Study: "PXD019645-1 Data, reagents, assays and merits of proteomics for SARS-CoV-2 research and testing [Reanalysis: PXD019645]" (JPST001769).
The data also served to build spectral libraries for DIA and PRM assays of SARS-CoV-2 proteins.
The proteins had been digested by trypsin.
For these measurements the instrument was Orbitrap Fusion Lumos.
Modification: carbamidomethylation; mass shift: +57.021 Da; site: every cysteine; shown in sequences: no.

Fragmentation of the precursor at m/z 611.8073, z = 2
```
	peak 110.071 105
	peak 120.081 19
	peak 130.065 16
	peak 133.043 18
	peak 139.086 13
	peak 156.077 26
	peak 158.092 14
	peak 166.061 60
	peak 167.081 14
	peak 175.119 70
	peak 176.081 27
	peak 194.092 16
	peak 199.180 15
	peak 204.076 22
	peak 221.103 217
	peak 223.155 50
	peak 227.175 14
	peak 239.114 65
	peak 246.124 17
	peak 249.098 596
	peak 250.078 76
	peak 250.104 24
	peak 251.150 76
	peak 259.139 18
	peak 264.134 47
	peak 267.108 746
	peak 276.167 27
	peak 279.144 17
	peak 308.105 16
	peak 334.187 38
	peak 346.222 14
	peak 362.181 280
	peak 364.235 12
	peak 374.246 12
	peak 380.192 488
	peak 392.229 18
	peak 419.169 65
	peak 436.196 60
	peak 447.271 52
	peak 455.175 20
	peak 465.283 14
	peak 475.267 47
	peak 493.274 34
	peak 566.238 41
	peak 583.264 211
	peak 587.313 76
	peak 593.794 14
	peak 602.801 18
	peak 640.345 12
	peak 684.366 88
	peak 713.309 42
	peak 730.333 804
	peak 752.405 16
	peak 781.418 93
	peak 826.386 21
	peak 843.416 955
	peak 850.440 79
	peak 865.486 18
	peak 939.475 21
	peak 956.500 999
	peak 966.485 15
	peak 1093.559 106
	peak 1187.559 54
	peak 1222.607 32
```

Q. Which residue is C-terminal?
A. R, that is, arginine.

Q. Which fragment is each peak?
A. y(1) = 175.119 | y(2) = 276.167 | y(3) = 436.196 | y(4) = 583.264 | y(5) = 730.333 | y(6) = 843.416 | y(7) = 956.500 | y(8) = 1093.559 | b(2) = 267.108 | b(3) = 380.192 | b(4) = 493.274 | b(5) = 640.345 | y(1)-NH3 = 158.092 | y(2)-NH3 = 259.139 | y(3)-NH3 = 419.169 | y(4)-NH3 = 566.238 | y(5)-NH3 = 713.309 | y(6)-NH3 = 826.386 | y(7)-NH3 = 939.475 | b(2)-H2O = 249.098 | b(3)-H2O = 362.181 | b(4)-H2O = 475.267 | a(2) = 239.114 | a(4) = 465.283 | prec-H2O 2+ = 602.801 | prec = 1222.607 | internal LI-CO = 199.180 | internal HL-CO = 223.155 | internal LI = 227.175 | internal HL = 251.150 | internal FC = 308.105 | internal HLI = 364.235 | internal LIF = 374.246 | internal FFC = 455.175 | immonium H = 110.071 | immonium F = 120.081 | immonium C(cam) = 133.043

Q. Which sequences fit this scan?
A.
1. EHLIFFCTR, very strong

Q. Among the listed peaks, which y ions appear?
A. y1, y2, y3, y4, y5, y6, y7 and y8.

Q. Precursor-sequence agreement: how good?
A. Referenced to the computed m/z of 611.8055, the error is +2.9 ppm.

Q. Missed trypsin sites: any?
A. Missed sites: 0.

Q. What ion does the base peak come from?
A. What appears at m/z 956.500 is y(7), namely the last 7 residues (LIFFCTR), charge 1+.